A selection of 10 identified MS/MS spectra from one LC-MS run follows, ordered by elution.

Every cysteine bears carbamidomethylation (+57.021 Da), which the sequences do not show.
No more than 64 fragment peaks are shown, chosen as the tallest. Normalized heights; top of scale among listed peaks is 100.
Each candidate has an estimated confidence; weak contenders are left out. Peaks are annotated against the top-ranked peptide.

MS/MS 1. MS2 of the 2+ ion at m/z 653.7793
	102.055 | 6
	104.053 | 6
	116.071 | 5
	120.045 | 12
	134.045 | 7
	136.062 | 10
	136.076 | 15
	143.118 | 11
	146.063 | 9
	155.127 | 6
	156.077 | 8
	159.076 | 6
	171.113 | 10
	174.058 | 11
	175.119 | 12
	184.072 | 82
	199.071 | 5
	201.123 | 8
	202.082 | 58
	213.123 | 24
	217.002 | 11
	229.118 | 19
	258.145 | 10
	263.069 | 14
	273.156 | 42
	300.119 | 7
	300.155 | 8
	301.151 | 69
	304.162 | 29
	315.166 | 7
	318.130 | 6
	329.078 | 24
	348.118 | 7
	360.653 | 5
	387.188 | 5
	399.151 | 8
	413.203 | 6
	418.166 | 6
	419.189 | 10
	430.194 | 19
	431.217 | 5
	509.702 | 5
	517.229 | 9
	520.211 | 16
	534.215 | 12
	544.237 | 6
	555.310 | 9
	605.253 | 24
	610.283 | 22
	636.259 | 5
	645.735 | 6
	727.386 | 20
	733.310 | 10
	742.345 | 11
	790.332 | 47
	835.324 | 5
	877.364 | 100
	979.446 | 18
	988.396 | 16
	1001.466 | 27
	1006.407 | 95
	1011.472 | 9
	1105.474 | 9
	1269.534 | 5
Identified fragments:
  175.119 y1
  304.162 y2
  419.189 y3
  534.215 y4
  605.253 y5
  733.310 y6
  790.332 y7
  877.364 y8
  1006.407 y9
  1105.474 y10
  202.082 b2
  301.151 b3
  430.194 b4
  517.229 b5
  988.396 y9-H2O
  544.237 y10-H2O^2+
  184.072 b2-H2O
  273.156 a3
  143.118 int. AV-CO
  171.113 int. AV
  201.123 int. VE-CO
  229.118 int. VE
  300.155 int. AVE
  387.188 int. AVES
  102.055 Imm-E
Interpretation: [Carbamyl]-SAVESGQADDER (confident)
PTMs: carbamylation on the N-terminus; Theoretical neutral mass: 1305.5433 Da; Bond coverage: 10 of 11; From protein: Immunoglobulin-binding protein 1 (IGBP1, P78318); Position in protein: 177-188; Protein's organism: Homo sapiens; Measured neutral mass: 1305.544 Da; Residues the ladder does not order: S1-A2

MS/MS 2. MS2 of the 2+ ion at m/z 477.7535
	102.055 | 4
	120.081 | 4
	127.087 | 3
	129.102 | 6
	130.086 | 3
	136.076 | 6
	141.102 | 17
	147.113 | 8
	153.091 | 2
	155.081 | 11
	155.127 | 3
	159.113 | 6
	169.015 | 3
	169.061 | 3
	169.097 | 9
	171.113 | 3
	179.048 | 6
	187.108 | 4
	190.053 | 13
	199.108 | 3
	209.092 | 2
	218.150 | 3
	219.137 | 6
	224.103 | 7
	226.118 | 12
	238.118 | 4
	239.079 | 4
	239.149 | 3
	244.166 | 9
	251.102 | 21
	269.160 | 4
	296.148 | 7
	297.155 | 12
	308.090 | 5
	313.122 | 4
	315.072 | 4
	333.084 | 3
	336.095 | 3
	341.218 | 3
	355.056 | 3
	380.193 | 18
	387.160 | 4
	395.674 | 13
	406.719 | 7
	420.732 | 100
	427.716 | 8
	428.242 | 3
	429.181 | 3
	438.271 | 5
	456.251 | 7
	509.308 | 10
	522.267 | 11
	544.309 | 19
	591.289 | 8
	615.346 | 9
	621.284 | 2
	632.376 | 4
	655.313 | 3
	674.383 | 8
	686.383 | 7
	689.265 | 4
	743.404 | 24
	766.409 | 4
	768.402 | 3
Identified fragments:
  147.113 y1
  218.150 y2
  544.309 y6
  615.346 y7
  686.383 y8
  743.404 y9
  420.732 y10^2+
  129.102 y1-H2O
  130.086 y1-NH3
  226.118 int. PGA
  297.155 int. PGAA
Interpretation: [Carbamyl]-APGAAPSAAAK (confident)
PTMs: carbamylation on the N-terminus; Theoretical neutral mass: 953.4930 Da; Bond coverage: 7 of 10; From protein: Krueppel-like factor 16 (KLF16, Q9BXK1); Position in protein: 115-125; Protein's organism: Homo sapiens; Measured neutral mass: 953.492 Da; Residues the ladder does not order: P6-A9

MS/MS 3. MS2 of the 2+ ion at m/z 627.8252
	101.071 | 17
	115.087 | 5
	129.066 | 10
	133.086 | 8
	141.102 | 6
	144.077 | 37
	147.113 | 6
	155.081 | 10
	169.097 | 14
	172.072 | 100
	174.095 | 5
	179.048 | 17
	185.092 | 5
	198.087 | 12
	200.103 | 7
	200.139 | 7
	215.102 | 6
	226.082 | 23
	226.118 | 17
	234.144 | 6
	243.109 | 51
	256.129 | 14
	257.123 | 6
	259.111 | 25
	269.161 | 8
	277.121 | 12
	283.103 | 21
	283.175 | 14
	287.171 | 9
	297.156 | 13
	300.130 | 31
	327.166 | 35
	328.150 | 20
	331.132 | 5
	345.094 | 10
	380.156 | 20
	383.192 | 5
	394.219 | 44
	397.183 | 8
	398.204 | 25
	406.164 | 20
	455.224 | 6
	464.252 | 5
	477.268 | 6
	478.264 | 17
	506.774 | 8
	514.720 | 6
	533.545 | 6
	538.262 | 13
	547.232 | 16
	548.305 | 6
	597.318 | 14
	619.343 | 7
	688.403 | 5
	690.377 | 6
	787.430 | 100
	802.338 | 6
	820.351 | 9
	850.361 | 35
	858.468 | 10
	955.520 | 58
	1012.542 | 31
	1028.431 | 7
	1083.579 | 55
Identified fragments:
  147.113 y1
  234.144 y2
  477.268 y5
  548.305 y6
  619.343 y7
  690.377 y8
  787.430 y9
  394.219 y9^2+
  858.468 y10
  955.520 y11
  478.264 y11^2+
  1012.542 y12
  506.774 y12^2+
  1083.579 y13
  172.072 b1
  243.109 b2
  300.130 b3
  397.183 b4
  287.171 y3-H2O
  226.082 b2-NH3
  283.103 b3-NH3
  380.156 b4-NH3
  144.077 a1
  129.066 int. AG
  141.102 int. PA-CO
  155.081 int. GP
  169.097 int. PA
  226.118 int. AGP
  297.156 int. AGPA
  101.071 Imm-Q
Interpretation: [Carbamyl]-QAGPAPAAATAASK (confident)
PTMs: carbamylation on the N-terminus; Theoretical neutral mass: 1253.6364 Da; Bond coverage: 11 of 13; From protein: Death-inducer obliterator 1 (DIDO1, Q9BTC0); Position in protein: 613-626; Protein's organism: Homo sapiens; Measured neutral mass: 1253.636 Da; Residues the ladder does not order: T10-A12

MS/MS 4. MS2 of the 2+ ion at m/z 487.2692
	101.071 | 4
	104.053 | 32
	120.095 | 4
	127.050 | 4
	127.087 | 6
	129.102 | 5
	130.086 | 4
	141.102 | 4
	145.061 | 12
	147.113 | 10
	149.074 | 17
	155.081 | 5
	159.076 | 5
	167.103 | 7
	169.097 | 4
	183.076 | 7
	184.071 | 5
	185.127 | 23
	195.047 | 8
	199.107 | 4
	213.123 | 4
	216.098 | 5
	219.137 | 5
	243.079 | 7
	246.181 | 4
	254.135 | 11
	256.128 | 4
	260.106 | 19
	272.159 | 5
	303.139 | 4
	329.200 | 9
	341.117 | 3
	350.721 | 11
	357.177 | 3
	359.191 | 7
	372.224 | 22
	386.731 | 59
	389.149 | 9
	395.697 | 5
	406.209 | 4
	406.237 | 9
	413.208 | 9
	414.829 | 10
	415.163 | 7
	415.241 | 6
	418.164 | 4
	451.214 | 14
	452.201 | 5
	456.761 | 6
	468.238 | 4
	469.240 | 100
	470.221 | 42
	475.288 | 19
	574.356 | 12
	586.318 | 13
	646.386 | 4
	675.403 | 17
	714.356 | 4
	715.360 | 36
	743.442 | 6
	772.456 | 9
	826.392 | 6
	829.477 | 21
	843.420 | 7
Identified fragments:
  147.113 y1
  246.181 y2
  475.288 y4
  574.356 y5
  675.403 y6
  772.456 y7
  386.731 y7^2+
  829.477 y8
  415.241 y8^2+
  145.061 b1
  129.102 y1-H2O
  130.086 y1-NH3
  329.200 y6-H2O^2+
  406.237 y8-H2O^2+
  184.071 b2-H2O
  256.128 int. GPT
  101.071 Imm-Q
Interpretation: [Carbamyl]-TGPTVTQVK (confident)
PTMs: carbamylation on the N-terminus; Theoretical neutral mass: 972.5240 Da; Bond coverage: 7 of 8; From protein: Treacle protein (TCOF1, Q13428); Position in protein: 747-755; Protein's organism: Homo sapiens; Measured neutral mass: 972.524 Da; Residues the ladder does not order: T6-Q7

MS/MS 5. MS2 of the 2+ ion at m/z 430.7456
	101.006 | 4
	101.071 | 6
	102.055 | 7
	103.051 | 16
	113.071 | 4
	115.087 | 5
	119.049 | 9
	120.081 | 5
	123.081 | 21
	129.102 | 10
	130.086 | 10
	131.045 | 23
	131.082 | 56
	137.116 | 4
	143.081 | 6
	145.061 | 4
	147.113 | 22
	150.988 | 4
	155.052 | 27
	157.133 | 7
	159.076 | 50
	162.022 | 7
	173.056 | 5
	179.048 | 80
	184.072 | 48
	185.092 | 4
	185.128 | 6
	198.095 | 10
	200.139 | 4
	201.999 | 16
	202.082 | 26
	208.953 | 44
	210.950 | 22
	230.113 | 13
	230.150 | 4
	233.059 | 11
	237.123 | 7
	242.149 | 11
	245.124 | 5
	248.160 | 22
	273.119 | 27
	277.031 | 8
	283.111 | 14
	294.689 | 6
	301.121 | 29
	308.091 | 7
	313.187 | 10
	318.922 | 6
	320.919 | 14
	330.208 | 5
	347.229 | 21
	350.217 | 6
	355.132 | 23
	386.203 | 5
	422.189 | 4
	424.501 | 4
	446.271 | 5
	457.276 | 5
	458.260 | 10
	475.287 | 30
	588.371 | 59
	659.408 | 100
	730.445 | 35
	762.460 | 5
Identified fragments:
  147.113 y1
  248.160 y2
  347.229 y3
  475.287 y4
  588.371 y5
  294.689 y5^2+
  659.408 y6
  330.208 y6^2+
  730.445 y7
  131.045 b1
  202.082 b2
  273.119 b3
  386.203 b4
  129.102 y1-H2O
  130.086 y1-NH3
  230.150 y2-H2O
  457.276 y4-H2O
  458.260 y4-NH3
  184.072 b2-H2O
  103.051 a1
  245.124 a3
  115.087 int. AA-CO
  143.081 int. AA
  157.133 int. AL-CO
  185.128 int. AL
  242.149 int. LQ
  313.187 int. ALQ
  101.071 Imm-Q
Interpretation: [Carbamyl]-SAALQVTK (confident)
PTMs: carbamylation on the N-terminus; Theoretical neutral mass: 859.4763 Da; Bond coverage: 7 of 7; From protein: Proline-rich protein PRCC (PRCC, Q92733); Position in protein: 251-258; Protein's organism: Homo sapiens; Measured neutral mass: 859.477 Da; Residues the ladder does not order: none

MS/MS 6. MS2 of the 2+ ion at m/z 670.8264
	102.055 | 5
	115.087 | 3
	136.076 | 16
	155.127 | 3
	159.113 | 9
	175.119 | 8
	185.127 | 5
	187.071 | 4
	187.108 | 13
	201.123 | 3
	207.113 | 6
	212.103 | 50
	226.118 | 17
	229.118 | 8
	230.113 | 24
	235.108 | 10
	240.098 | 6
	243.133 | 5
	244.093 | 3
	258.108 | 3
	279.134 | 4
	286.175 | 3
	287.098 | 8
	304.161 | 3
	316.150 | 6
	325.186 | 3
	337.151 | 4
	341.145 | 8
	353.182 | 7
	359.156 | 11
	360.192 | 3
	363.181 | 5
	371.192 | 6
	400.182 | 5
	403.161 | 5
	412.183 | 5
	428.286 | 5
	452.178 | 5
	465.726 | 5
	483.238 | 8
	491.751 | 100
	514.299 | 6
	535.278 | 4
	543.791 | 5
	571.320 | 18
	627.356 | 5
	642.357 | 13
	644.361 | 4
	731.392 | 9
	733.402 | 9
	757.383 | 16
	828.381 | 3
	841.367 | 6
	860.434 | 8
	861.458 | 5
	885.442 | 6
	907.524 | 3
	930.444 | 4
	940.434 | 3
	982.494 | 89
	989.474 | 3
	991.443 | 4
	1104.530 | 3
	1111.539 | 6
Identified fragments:
  175.119 y1
  304.161 y2
  514.299 y4
  571.320 y5
  642.357 y6
  757.383 y7
  885.442 y8
  982.494 y9
  491.751 y9^2+
  1111.539 y10
  230.113 b2
  359.156 b3
  483.238 y9-NH3^2+
  212.103 b2-H2O
  341.145 b3-H2O
  187.071 int. DA
  201.123 int. VE-CO
  226.118 int. PQ
  229.118 int. VE
  243.133 int. LE
  244.093 int. QD
  412.183 int. PQDA
  102.055 Imm-E
Interpretation: [Carbamyl]-SVEPQDAGPLER (confident)
PTMs: carbamylation on the N-terminus; Theoretical neutral mass: 1339.6368 Da; Bond coverage: 9 of 11; From protein: Opioid growth factor receptor (OGFR, Q9NZT2); Position in protein: 349-360; Protein's organism: Homo sapiens; Measured neutral mass: 1339.638 Da; Residues the ladder does not order: S1-V2, P9-L10

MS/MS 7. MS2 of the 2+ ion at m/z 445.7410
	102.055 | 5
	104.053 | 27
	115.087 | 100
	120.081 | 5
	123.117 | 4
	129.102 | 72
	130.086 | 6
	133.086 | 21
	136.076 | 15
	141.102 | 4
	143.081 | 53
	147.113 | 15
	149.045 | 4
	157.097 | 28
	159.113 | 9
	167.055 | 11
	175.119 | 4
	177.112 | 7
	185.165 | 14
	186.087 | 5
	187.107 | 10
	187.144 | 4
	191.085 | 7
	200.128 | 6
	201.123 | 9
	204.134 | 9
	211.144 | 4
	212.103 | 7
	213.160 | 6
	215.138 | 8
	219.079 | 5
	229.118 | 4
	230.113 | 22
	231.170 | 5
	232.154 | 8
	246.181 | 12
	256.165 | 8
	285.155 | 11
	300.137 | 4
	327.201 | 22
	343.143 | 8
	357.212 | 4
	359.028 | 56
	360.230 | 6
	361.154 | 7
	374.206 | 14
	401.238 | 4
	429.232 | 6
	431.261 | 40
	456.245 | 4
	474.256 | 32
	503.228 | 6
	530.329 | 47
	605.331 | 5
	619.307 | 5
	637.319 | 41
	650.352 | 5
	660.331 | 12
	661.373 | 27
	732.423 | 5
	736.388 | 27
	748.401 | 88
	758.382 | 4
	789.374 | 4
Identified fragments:
  147.113 y1
  246.181 y2
  431.261 y4
  530.329 y5
  661.373 y6
  748.401 y7
  143.081 b1
  230.113 b2
  361.154 b3
  129.102 y1-H2O
  130.086 y1-NH3
  357.212 y3-NH3
  212.103 b2-H2O
  343.143 b3-H2O
  115.087 a1
  157.097 int. VG
  186.087 int. GQ
  191.085 int. SM-CO
  219.079 int. SM
  285.155 int. VGQ
  104.053 Imm-M
Interpretation: [Carbamyl]-VSMVGQVK (confident)
PTMs: carbamylation on the N-terminus; Theoretical neutral mass: 889.4691 Da; Bond coverage: 6 of 7; From protein: Protein phosphatase methylesterase 1 (PPME1, Q9Y570); Position in protein: 229-236; Protein's organism: Homo sapiens; Measured neutral mass: 889.467 Da; Residues the ladder does not order: G5-Q6

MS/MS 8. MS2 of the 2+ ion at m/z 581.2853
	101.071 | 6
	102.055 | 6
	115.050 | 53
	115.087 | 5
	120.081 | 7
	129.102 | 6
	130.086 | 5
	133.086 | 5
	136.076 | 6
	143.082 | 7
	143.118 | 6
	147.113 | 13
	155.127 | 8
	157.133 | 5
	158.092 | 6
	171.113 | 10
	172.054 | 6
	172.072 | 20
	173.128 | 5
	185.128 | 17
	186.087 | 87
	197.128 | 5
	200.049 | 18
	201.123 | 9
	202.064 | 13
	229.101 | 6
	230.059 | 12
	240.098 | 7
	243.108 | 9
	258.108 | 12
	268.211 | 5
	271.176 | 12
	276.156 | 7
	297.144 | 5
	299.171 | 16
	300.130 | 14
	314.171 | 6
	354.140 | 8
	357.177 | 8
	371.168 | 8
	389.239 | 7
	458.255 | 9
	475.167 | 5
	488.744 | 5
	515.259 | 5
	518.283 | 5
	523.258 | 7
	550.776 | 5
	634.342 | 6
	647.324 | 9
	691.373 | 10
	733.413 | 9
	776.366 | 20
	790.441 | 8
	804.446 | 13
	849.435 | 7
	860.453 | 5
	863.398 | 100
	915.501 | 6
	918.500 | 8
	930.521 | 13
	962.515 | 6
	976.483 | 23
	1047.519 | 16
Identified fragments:
  147.113 y1
  276.156 y2
  389.239 y3
  518.283 y4
  647.324 y5
  776.366 y6
  863.398 y7
  976.483 y8
  488.744 y8^2+
  1047.519 y9
  115.050 b1
  186.087 b2
  299.171 b3
  129.102 y1-H2O
  130.086 y1-NH3
  515.259 y9-H2O^2+
  158.092 a2
  271.176 a3
  157.133 int. AL-CO
  173.128 int. LS-CO
  185.128 int. AL
  201.123 int. LS
  475.167 int. SEEE
  102.055 Imm-E
Interpretation: [Carbamyl]-AALSEEELEK (confident)
PTMs: carbamylation on the N-terminus; Theoretical neutral mass: 1160.5561 Da; Bond coverage: 9 of 9; From protein: Eukaryotic translation initiation factor 4 gamma 1 (EIF4G1, Q04637); Position in protein: 1235-1244; Protein's organism: Homo sapiens; Measured neutral mass: 1160.556 Da; Residues the ladder does not order: none

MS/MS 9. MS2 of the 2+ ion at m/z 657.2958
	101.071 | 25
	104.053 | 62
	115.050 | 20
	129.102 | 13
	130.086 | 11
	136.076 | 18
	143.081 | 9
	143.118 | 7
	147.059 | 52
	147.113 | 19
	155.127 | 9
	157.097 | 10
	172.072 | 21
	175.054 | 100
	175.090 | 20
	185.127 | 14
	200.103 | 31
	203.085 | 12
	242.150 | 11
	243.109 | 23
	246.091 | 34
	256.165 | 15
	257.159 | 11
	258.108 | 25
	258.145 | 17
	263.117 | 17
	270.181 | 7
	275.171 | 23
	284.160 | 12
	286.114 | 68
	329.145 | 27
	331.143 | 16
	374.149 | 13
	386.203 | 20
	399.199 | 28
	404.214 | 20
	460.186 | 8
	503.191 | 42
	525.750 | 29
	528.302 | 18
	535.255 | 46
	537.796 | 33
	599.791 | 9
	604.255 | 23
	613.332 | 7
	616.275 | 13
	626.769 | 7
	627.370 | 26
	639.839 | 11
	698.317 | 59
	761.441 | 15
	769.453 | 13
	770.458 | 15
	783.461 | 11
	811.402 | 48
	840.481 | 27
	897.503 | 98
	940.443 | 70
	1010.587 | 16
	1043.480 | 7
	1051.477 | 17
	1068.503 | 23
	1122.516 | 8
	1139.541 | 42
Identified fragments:
  147.113 y1
  275.171 y2
  404.214 y3
  535.255 y4
  698.317 y5
  811.402 y6
  940.443 y7
  1068.503 y8
  1139.541 y9
  175.054 b1
  246.091 b2
  374.149 b3
  503.191 b4
  616.275 b5
  129.102 y1-H2O
  130.086 y1-NH3
  257.159 y2-H2O
  258.145 y2-NH3
  386.203 y3-H2O
  1051.477 y8-NH3
  525.750 y8-H2O^2+
  1122.516 y9-NH3
  147.059 a1
  200.103 int. AQ
  258.108 int. QE
  329.145 int. AQE
  101.071 Imm-Q
  104.053 Imm-M
  136.076 Imm-Y
Interpretation: [Carbamyl]-MAQELYMEQK (confident)
PTMs: carbamylation on the N-terminus; Theoretical neutral mass: 1312.5792 Da; Bond coverage: 9 of 9; From protein: Eukaryotic translation initiation factor 3 subunit B (EIF3B, P55884); Position in protein: 763-772; Protein's organism: Homo sapiens; Measured neutral mass: 1312.577 Da; Residues the ladder does not order: none

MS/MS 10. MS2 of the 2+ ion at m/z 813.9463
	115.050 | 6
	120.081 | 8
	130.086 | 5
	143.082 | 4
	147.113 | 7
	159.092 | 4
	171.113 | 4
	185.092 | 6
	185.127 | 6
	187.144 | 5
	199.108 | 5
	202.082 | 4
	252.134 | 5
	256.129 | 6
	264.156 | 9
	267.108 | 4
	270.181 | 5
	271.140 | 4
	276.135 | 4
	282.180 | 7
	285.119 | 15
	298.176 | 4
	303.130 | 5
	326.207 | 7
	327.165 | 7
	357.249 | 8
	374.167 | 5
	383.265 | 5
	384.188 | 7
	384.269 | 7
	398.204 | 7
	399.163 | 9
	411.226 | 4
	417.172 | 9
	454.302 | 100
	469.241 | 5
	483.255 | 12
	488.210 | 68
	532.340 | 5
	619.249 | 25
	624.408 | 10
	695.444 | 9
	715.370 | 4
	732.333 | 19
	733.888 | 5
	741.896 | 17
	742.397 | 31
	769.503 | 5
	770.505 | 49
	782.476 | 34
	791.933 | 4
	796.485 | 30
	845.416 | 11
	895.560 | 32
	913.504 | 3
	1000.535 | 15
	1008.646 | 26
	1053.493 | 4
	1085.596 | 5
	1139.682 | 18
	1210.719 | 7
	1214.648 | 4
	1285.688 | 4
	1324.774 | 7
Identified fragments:
  147.113 y1
  357.249 y3
  454.302 y4
  624.408 y6
  695.444 y7
  782.476 y8
  895.560 y9
  1008.646 y10
  1139.682 y11
  1210.719 y12
  1324.774 y13
  115.050 b1
  202.082 b2
  303.130 b3
  417.172 b4
  488.210 b5
  619.249 b6
  732.333 b7
  845.416 b8
  130.086 y1-NH3
  285.119 b3-H2O
  399.163 b4-H2O
  171.113 int. GL
  374.167 int. STNA
Interpretation: [Carbamyl]-ASTNAMLISAGLPPLK (confident)
PTMs: carbamylation on the N-terminus; Theoretical neutral mass: 1625.8811 Da; Bond coverage: 13 of 15; From protein: ATP-dependent RNA helicase DHX15 (DHX15, O43143); Position in protein: 63-78; Protein's organism: Homo sapiens; Measured neutral mass: 1625.878 Da; Residues the ladder does not order: G11-L12, P14-L15

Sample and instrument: The sample comes from Homo sapiens. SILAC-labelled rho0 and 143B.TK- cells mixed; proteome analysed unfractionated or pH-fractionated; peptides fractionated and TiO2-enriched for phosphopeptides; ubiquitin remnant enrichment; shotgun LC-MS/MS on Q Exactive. Experimental condition: material: cells; strain: 143B.TK- and its rho0 derivative (mixed); method: SILAC labelling, Q Exactive; silac mix: rho0 cells versus parental 143B.TK- cells. Digestion: trypsin. Fragment ions were generated by HCD.